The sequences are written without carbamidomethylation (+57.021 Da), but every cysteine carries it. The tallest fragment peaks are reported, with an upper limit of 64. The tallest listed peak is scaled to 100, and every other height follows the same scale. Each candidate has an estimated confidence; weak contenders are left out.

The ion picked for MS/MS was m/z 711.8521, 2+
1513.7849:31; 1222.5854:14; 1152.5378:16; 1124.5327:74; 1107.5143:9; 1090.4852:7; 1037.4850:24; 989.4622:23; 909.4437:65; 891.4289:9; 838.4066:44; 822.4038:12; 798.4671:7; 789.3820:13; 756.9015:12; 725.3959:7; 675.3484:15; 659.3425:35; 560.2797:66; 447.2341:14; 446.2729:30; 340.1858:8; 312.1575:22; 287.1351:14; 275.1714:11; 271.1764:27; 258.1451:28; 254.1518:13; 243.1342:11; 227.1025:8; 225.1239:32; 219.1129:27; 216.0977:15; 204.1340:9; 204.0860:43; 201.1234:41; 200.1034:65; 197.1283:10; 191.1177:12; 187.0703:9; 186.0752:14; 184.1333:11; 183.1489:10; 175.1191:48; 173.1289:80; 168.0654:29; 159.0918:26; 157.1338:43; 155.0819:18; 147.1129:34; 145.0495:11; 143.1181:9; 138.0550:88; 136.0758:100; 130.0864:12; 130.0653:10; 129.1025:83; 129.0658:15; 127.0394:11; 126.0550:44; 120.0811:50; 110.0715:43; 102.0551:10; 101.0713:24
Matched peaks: y1 +R at 175.1191, y4 +LAS at 446.2729, y6 +ND at 675.3484, y7 +Y at 838.4066, y8 +A at 909.4437, y10 +SQ at 1124.5327, b2 +AG at 129.0658, b3 +A at 200.1034, y8-H2O at 891.4289, y10-NH3 at 1107.5143, a2 at 101.0713, int AVS at 258.1451, int SQA at 287.1351, imm Y at 136.0758
Candidates:
* AGAVSQAYNDLASR	0.99
Theoretical neutral mass: 1421.6899 Da | Intensity explained: 31% | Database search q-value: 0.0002 | Source protein: 60S ribosomal protein L18a (Tb10.70.3510, Q382C4)

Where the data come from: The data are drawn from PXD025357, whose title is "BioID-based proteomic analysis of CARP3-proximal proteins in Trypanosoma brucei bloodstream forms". Origin (species): Trypanosoma brucei. Experimental condition: material: cells; time: bloodstream form. The peptides come from proteins digested with trypsin. Instrument for these spectra: Q Exactive. Fragment m/z values are singly charged equivalents where a charge could be assigned, and as recorded otherwise.